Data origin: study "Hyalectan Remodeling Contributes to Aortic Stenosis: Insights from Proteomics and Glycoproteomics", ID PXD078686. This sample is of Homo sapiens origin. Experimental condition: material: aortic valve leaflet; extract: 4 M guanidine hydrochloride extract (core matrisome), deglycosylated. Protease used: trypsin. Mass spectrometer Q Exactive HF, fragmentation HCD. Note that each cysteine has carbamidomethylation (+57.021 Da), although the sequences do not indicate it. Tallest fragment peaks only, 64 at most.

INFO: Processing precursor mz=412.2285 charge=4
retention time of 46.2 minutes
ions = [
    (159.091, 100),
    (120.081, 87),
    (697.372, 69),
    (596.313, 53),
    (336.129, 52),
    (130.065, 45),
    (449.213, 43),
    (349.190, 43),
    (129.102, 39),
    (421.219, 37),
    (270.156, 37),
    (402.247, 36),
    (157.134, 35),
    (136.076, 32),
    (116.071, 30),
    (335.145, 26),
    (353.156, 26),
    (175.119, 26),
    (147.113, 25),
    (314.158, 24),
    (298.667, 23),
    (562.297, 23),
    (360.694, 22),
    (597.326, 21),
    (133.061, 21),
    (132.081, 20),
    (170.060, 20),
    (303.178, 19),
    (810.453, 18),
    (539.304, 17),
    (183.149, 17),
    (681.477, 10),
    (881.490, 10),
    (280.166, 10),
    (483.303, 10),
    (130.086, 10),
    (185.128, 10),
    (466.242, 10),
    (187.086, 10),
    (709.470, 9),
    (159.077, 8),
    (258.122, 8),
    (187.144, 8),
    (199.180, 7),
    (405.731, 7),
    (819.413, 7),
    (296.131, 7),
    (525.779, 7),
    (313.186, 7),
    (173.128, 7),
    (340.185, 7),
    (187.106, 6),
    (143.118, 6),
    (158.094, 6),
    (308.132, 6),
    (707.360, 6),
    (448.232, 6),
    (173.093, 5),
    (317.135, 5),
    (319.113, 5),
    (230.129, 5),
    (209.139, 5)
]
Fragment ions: 175.119 is y1 +R, 303.178 is y2 +Q, 402.247 is y3 +V, 539.304 is y4 +H, 270.156 is y4^2, 298.667 is y5^2 +G, 697.372 is y6 +T, 349.190 is y6^2, 810.453 is y7 +L, 405.731 is y7^2, 881.490 is y8 +A, 353.156 is b3 +QSH, 466.242 is b4 +I, 158.094 is y1-NH3, 340.185 is y6-H2O^2, 525.779 is y9-NH3^2, 335.145 is b3-H2O, 336.129 is b3-NH3, 448.232 is b4-H2O, 449.213 is b4-NH3, 562.297 is b5-NH3, 819.413 is b7-NH3, 157.134 is internal AL-CO, 159.077 is internal TG, 185.128 is internal AL, 230.129 is internal WA-CO, 258.122 is internal WA, 159.091 is immonium W
What it could be:
  QSHILWALTGHVQR, confident, 99%
Modified residues: none
Molecular formula: C74H116N24O19
Calculated mass: 1644.8849 Da
Bonds covered: 10 of 13
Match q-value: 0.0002
Species: Homo sapiens
Order not shown by the fragments: Q1-H3, L5-W6